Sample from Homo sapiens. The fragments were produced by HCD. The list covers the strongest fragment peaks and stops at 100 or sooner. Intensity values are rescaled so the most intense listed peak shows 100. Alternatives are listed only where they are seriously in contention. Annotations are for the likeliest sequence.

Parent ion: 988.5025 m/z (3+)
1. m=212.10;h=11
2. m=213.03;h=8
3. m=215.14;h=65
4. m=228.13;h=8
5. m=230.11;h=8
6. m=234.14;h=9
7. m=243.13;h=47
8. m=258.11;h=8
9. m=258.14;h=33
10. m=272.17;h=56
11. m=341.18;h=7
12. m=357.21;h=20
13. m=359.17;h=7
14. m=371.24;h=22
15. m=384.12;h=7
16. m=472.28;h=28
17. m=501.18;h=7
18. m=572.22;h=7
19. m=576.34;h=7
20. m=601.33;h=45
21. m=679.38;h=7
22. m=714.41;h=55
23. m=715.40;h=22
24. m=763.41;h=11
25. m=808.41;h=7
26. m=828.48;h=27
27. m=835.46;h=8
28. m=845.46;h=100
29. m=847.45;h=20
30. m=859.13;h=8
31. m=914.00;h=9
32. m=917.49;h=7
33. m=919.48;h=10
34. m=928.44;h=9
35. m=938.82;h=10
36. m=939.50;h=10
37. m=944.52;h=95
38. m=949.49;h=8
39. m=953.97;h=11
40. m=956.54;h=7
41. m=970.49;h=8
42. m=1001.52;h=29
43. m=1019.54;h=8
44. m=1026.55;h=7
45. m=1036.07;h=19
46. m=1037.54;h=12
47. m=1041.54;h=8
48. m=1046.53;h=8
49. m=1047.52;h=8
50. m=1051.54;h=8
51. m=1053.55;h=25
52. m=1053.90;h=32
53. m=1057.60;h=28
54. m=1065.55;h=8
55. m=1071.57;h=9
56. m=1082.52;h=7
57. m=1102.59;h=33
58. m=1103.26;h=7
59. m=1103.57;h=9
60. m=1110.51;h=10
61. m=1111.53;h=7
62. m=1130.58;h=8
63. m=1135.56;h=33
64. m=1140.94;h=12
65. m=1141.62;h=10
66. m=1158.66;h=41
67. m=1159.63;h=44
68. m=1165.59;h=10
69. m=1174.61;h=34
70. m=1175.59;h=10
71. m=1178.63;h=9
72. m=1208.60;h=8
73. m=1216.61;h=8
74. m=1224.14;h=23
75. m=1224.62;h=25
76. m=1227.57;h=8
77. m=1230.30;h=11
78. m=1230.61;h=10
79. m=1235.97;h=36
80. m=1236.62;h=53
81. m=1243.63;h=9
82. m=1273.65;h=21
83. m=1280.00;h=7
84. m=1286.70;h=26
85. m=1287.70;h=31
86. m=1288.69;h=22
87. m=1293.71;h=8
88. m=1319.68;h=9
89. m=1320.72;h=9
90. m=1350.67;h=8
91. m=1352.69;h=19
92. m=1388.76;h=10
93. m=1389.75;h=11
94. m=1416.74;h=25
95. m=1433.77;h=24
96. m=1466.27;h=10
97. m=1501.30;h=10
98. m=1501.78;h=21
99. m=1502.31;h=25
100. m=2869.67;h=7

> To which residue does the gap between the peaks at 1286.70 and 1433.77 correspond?
A gap of 147.07 fits phenylalanine (F), residue mass 147.07.

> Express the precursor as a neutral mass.
2962.486 Da, where the mass equals 3 times (m/z − 1.00728).

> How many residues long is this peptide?
27 residues.

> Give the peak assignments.
272.17  y2 +PR
371.24  y3 +V
472.28  y4 +T
601.33  y5 +E
714.41  y6 +L
845.46  y7 +M
944.52  y8 +V
1057.60  y9 +L
1158.66  y10 +T
1286.70  y11 +Q
1433.77  y12 +F
258.14  b3 +TGV
357.21  b4 +V
715.40  b8
828.48  b9 +I
956.54  b10 +Q
1071.57  b11 +N[Deamidated]
1243.63  b13 +GD
228.13  y4-NH3++
1141.62  y10-NH3
939.50  b10-NH3
1053.55  b11-H2O
1287.70  y11 13C

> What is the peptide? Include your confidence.
TGVVSTGLIQN[Deamidated]GDWTFQTLVMLETVPR, probability 0.85 / something unlisted, probability 0.15